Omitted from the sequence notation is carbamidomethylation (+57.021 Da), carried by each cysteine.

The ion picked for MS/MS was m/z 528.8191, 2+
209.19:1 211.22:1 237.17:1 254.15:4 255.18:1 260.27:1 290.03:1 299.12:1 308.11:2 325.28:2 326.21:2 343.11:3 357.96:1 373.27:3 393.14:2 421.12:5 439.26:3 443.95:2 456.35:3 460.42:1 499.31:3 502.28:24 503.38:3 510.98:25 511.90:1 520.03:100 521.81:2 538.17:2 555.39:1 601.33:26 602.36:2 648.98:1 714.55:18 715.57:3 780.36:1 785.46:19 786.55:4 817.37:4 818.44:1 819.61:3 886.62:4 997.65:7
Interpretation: AISALVEIP(ox)K
Match confidence: 0.99
Chemical formula: C48H85N11O15
Precursor neutral mass: 1055.624 Da
Fragment ions: 254.15 is b3-H2O | 325.28 is b4-H2O | 326.21 is b4-NH3 | 343.11 is b4 | 373.27 is y3 | 439.26 is b5-NH3 | 456.35 is b5 | 502.28 is y4 | 503.38 is y4 iso1 | 520.03 is precursor-H2O^2 | 555.39 is b6 | 601.33 is y5 | 602.36 is y5 iso1 | 714.55 is y6 | 715.57 is y6 iso1 | 785.46 is y7 | 786.55 is y7 iso1

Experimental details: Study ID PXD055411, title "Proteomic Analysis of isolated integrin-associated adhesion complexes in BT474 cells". Sampled organism(s): Homo sapiens. Conditions of this sample: strain: BT474; material: isolated integrin-associated adhesion complexes. These spectra were measured on LTQ FT. Low-resolution MS/MS; allow 0.5 m/z on fragment masses.